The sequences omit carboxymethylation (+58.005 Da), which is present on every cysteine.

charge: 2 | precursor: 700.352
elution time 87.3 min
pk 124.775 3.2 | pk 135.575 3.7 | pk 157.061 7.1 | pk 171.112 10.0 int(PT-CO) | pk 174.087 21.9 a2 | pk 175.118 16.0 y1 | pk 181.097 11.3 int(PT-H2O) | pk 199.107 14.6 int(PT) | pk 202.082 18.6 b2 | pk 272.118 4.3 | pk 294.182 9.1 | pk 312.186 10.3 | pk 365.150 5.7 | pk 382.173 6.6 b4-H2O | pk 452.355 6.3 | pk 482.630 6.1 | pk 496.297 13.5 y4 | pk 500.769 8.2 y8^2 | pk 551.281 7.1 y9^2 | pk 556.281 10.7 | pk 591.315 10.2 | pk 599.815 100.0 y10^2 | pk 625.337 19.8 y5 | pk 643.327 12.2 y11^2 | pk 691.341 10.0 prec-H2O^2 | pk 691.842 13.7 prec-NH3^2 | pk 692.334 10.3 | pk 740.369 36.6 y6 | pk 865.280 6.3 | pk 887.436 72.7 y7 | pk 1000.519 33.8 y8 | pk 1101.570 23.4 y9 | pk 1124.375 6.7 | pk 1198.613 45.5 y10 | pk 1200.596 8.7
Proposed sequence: NSPTLFDEALHR
Confidence in the match: high
Modifications: none | Matched intensity: 82% | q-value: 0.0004 | Precursor neutral mass: 1398.689 Da

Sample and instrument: The sample was taken from Mus musculus. Proteolysis was carried out with trypsin. Which instrument? Orbitrap Fusion.